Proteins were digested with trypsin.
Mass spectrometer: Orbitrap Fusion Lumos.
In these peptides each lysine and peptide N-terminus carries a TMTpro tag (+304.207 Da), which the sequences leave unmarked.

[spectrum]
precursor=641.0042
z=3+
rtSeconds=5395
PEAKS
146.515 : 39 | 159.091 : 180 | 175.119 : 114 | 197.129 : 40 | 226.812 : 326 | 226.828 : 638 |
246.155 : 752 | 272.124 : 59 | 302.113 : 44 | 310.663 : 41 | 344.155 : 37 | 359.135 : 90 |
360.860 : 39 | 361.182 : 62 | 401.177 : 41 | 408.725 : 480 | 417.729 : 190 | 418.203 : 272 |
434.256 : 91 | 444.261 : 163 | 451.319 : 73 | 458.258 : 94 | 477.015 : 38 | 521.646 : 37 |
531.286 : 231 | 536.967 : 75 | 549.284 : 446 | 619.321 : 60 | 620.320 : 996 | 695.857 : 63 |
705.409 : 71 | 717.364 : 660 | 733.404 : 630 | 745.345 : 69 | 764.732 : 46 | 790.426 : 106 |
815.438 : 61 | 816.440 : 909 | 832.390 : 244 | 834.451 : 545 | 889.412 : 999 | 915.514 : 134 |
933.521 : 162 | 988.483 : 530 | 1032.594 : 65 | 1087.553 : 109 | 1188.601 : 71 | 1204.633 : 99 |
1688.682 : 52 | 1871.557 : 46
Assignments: y1 +R = 175.119 | y2 +A = 246.155 | y3 +D = 361.182 | y4 +G = 418.203 | y5 +L = 531.286 | y6 +W = 717.364 | y7 +D = 832.390 | y8 +G = 889.412 | y9 +V = 988.483 | y10 +V = 1087.553 | y11 +T = 1188.601 | b1 +E = 434.256 | b2 +D = 549.284 | b3 +A = 620.320 | b4 +L = 733.404 | b5 +T = 834.451 | b6 +V = 933.521 | b7 +V = 1032.594 | b9 +GD = 1204.633 | y3-17 = 344.155 | y4-17 = 401.177 | b5-18 = 816.440 | b6-18 = 915.514 | a4 = 705.409 | internal VGD = 272.124 | internal DW = 302.113 | internal GDW = 359.135 | imm. W = 159.091
Rank 1: EDALTVVGDWLGDAR
Est. probability: 0.99
Modified residues: only the fixed ones
Chemical formula: C78[13C]7H134N20[15N]2O28
Error: -0.3 ppm
Observed mass: 1919.991 Da